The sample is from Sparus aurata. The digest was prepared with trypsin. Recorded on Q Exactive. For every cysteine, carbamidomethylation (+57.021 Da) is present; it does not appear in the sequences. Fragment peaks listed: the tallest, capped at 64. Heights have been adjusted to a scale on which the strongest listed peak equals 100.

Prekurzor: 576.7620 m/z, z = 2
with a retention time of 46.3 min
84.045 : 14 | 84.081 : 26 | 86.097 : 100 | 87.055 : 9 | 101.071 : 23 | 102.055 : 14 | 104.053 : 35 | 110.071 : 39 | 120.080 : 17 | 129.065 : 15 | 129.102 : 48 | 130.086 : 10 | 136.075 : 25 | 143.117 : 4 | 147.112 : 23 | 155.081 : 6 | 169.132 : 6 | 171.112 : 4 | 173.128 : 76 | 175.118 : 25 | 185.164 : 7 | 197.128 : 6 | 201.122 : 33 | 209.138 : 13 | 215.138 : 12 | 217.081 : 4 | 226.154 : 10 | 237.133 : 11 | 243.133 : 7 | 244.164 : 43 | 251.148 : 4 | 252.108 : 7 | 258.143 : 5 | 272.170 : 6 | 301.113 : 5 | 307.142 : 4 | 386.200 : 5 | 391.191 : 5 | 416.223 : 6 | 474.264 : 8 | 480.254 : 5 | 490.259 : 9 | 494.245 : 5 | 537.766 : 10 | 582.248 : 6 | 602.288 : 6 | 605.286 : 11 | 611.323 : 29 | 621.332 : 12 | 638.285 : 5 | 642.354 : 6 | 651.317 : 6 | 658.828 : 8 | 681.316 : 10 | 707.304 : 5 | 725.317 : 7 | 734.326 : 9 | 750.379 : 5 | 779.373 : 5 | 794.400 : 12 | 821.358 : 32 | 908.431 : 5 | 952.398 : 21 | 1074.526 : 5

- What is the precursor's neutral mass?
  The expression (m/z − 1.00728) × 2 evaluates to 1151.509 Da.

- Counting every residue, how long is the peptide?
  10 residues in total.

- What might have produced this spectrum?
  SLMSEDVTDR
Assignment confidence: 0.99

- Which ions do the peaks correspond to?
  84.045 (imm. E-18); 86.097 (imm. L/I); 102.055 (imm. E); 104.053 (imm. M); 173.128 (a2); 175.118 (y1); 201.122 (b2); 391.191 (y3); 490.259 (y4); 605.286 (y5); 734.326 (y6); 821.358 (y7); 952.398 (y8)

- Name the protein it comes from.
  ST14 transmembrane serine protease matriptase b (LOC115584951, A0A671U7J8), residues 771 to 780.

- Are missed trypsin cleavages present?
  Missed cleavages: none.

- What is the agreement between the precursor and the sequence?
  Calculated m/z 576.7637 implies an error of -3.0 ppm.

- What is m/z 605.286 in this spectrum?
  The peak at m/z 605.286 is assigned to y5, which represents the last 5 residues (DVTDR), charge 1+.